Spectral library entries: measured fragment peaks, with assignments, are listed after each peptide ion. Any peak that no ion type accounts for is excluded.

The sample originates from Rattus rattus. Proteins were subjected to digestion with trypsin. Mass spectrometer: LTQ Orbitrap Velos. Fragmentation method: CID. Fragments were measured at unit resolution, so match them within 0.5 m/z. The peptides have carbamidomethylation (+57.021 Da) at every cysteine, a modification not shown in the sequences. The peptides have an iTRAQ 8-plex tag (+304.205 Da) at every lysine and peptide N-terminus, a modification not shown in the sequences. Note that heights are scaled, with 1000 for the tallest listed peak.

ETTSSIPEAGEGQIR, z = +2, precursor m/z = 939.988
434.3 [189](b1) 473.3 [141](y4)
517.3 [39](b2-H2O) 618.4 [36](b3-H2O)
636.4 [49](b3) 659.4 [68](y6)
705.5 [65](b4-H2O) 713.4 [23](y7-NH3)
723.4 [56](b4) 730.5 [300](y7)
731.5 [77](y7 isotope) 782.5 [41](a5)
792.5 [280](b5-H2O) 793.5 [57](b5-H2O isotope)
810.5 [175](b5) 811.4 [32](b5 isotope)
859.5 [48](y8) 860.5 [23](y8 isotope)
895.6 [87](a6) 905.6 [450](b6-H2O)
906.6 [125](b6-H2O isotope) 956.5 [1000](y9)
957.6 [351](y9 isotope) 1069.6 [106](y10)
1070.6 [51](y10 isotope) 1149.6 [87](b8)
1150.6 [27](b8 isotope) 1156.6 [117](y11)
1157.6 [67](y11 isotope) 1243.7 [187](y12)
1244.7 [78](y12 isotope) 1344.7 [121](y13)
1345.6 [77](y13 isotope) 1406.7 [39](b11)
1407.7 [26](b11 isotope) 1445.7 [285](y14)
1446.7 [188](y14 isotope) 1574.7 [299](b13-NH3)
1575.7 [171](b13-NH3 isotope)
ID confidence: almost certain, 99%

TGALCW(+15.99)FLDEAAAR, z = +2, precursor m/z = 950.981
388.3 [458](y4) 406.4 [120](b1)
445.3 [161](b2-H2O) 463.4 [208](b2)
516.3 [142](b3-H2O) 517.3 [1000](y5)
518.3 [197](y5 isotope) 534.3 [400](b3)
619.5 [109](a4) 632.4 [231](y6)
633.4 [108](y6 isotope) 647.5 [192](b4)
745.5 [315](y7) 807.5 [160](b5)
892.5 [381](y8) 893.6 [167](y8 isotope)
1009.5 [171](b6) 1094.6 [365](y9)
1095.6 [194](y9 isotope) 1156.6 [227](b7)
1157.7 [106](b7 isotope) 1237.6 [105](y10-NH3)
1254.6 [703](y10) 1255.5 [448](y10 isotope)
1269.7 [189](b8) 1366.8 [136](b9-H2O)
1367.7 [438](y11) 1368.7 [317](y11 isotope)
1384.7 [588](b9) 1385.7 [282](b9 isotope)
1438.8 [183](y12) 1439.7 [168](y12 isotope)
1495.7 [710](y13) 1496.7 [550](y13 isotope)
1513.7 [181](b10) 1655.7 [143](b12)
1656.8 [119](b12 isotope)
ID confidence: highly likely, 90%

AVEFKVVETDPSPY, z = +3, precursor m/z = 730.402
279.2 [270](y2) 376.4 [16](b1)
463.3 [71](y4) 464.4 [17](y4 isotope)
578.3 [46](y5) 579.3 [12](y5 isotope)
592.5 [26](b5++) 642.0 [72](b6++)
679.4 [34](y6) 691.7 [235](b7++)
756.3 [154](b8++) 806.8 [125](b9++)
808.5 [53](y7) 809.5 [22](y7 isotope)
864.3 [619](b10++) 907.5 [35](y8)
908.6 [16](y8 isotope) 912.8 [36](b11++)
947.3 [226](b12-H2O++) 956.3 [1000](b12++)
1006.5 [11](y9)
ID confidence: almost certain, 99%

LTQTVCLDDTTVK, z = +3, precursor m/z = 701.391
418.4 [131](b1) 451.4 [1000](y1)
452.4 [144](y1 isotope) 504.3 [102](b6++)
548.4 [36](y7++) 550.4 [653](y2)
551.4 [159](y2 isotope) 628.6 [70](y8++)
647.5 [63](b3) 651.5 [265](y3)
652.5 [83](y3 isotope) 717.6 [125](b10-H2O++)
726.6 [408](b10++) 730.5 [41](b4-H2O)
748.5 [75](b4) 749.7 [36](b4 isotope)
752.6 [69](y4) 753.7 [38](y4 isotope)
768.2 [762](b11-H2O++) 817.7 [986](b12-H2O++)
847.6 [394](b5) 848.6 [125](b5 isotope)
867.5 [65](y5) 868.6 [42](y5 isotope)
964.6 [75](y6-H2O) 982.5 [78](y6)
983.7 [43](y6 isotope) 1007.6 [100](b6)
1008.6 [58](b6 isotope) 1120.6 [81](b7)
1235.6 [52](b8) 1350.7 [42](b9)
ID confidence: almost certain, 99%